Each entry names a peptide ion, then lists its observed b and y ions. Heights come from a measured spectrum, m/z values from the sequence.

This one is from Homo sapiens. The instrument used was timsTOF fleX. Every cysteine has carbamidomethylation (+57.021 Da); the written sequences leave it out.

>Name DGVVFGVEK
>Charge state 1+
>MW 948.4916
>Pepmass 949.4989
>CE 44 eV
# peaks
371.193 | 999 [b4]
432.245 | 506 [y4]
575.282 | 923 [b6]
579.314 | 784 [y5]
674.351 | 885 [b7]
678.382 | 948 [y6]
803.393 | 126 [b8]
$$$$

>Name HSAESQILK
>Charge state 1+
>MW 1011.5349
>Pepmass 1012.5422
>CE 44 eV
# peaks
425.178 | 525 [b4]
501.340 | 979 [y4]
640.269 | 999 [b6]
753.353 | 111 [b7]
788.451 | 91 [y7]
866.437 | 666 [b8]
875.483 | 596 [y8]
$$$$

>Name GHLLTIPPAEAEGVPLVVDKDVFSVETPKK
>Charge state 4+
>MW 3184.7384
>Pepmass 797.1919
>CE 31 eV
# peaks
366.724 | 747 [b7++]
450.769 | 724 [b9++]
515.290 | 610 [b10++]
517.798 | 724 [y9++]
522.303 | 465 [b5]
550.809 | 724 [b11++]
575.311 | 297 [y10++]
615.330 | 648 [b12++]
635.388 | 999 [b6]
643.841 | 701 [b13++]
693.375 | 877 [b14++]
732.440 | 884 [b7]
741.901 | 488 [b15++]
788.451 | 328 [y7]
795.940 | 808 [y14++]
798.443 | 541 [b16++]
852.483 | 816 [y15++]
900.530 | 526 [b9]
901.009 | 519 [y16++]
979.054 | 999 [y18++]
1043.575 | 564 [y19++]
1079.094 | 191 [y20++]
1143.615 | 541 [y21++]
1227.660 | 519 [y23++]
1286.674 | 252 [b13]
1385.742 | 236 [b14]
$$$$

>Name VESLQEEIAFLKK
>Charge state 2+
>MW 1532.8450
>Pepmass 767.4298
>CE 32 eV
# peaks
229.118 | 942 [b2]
316.150 | 285 [b3]
388.292 | 856 [y3]
535.360 | 542 [y4]
557.293 | 871 [b5]
606.397 | 128 [y5]
686.336 | 814 [b6]
719.481 | 628 [y6]
848.524 | 999 [y7]
977.567 | 714 [y8]
999.499 | 143 [b9]
1105.625 | 500 [y9]
1259.652 | 357 [b11]
1305.741 | 143 [y11]
1387.747 | 442 [b12]
$$$$

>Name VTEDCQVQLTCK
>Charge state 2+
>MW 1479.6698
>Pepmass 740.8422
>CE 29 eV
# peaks
307.143 | 362 [y2]
408.191 | 329 [y3]
445.193 | 999 [b4]
521.275 | 316 [y4]
605.224 | 233 [b5]
649.334 | 337 [y5]
733.282 | 258 [b6]
748.402 | 320 [y6]
832.351 | 333 [b7]
876.461 | 146 [y7]
960.409 | 246 [b8]
1036.491 | 221 [y8]
1073.493 | 196 [b9]
1151.518 | 291 [y9]
1174.541 | 212 [b10]
1280.561 | 266 [y10]
$$$$

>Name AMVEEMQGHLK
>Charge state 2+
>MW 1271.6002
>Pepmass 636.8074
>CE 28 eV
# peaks
397.256 | 145 [y3]
582.336 | 999 [y5]
713.376 | 536 [y6]
842.419 | 449 [y7]
1013.418 | 825 [b9]
1070.530 | 362 [y9]
$$$$

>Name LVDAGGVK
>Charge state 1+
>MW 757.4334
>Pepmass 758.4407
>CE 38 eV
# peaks
213.160 | 999 [b2]
360.224 | 376 [y4]
513.267 | 170 [b6]
546.288 | 288 [y6]
612.335 | 235 [b7]
$$$$

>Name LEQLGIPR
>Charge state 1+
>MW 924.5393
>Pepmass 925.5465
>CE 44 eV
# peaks
442.277 | 799 [y4]
484.277 | 999 [b4]
555.361 | 253 [y5]
654.382 | 373 [b6]
683.420 | 786 [y6]
$$$$

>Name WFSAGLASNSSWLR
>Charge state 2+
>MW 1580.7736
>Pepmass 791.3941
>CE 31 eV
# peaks
334.155 | 890 [b2]
549.246 | 739 [b5]
648.346 | 766 [y5]
662.330 | 397 [b6]
762.389 | 643 [y6]
820.399 | 999 [b8]
849.421 | 848 [y7]
920.458 | 671 [y8]
934.442 | 643 [b9]
1090.564 | 370 [y10]
1248.633 | 452 [y12]
$$$$

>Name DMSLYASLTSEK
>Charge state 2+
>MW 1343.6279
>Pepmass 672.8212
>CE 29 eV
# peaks
247.075 | 439 [b2]
276.155 | 383 [y2]
334.107 | 999 [b3]
363.187 | 418 [y3]
447.191 | 992 [b4]
464.235 | 220 [y4]
577.319 | 248 [y5]
610.254 | 326 [b5]
664.351 | 567 [y6]
681.291 | 390 [b6]
735.388 | 999 [y7]
768.323 | 482 [b7]
898.452 | 694 [y8]
982.455 | 269 [b9]
1011.536 | 524 [y9]
1098.568 | 666 [y10]
$$$$

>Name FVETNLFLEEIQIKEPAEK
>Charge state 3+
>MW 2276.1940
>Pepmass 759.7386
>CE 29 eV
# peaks
247.144 | 460 [b2]
376.187 | 270 [b3]
444.245 | 657 [y4]
477.234 | 999 [b4]
591.277 | 125 [b5]
592.830 | 598 [y10++]
657.351 | 821 [y11++]
701.383 | 381 [y6]
704.361 | 624 [b6]
713.893 | 592 [y12++]
787.427 | 670 [y13++]
843.969 | 375 [y14++]
900.991 | 545 [y15++]
942.525 | 72 [y8]
951.515 | 506 [y16++]
964.514 | 210 [b8]
1016.036 | 559 [y17++]
1065.570 | 368 [y18++]
1066.052 | 598 [b18++]
1093.556 | 467 [b9]
1184.652 | 250 [y10]
1222.599 | 335 [b10]
1313.695 | 131 [y11]
1426.779 | 237 [y12]
$$$$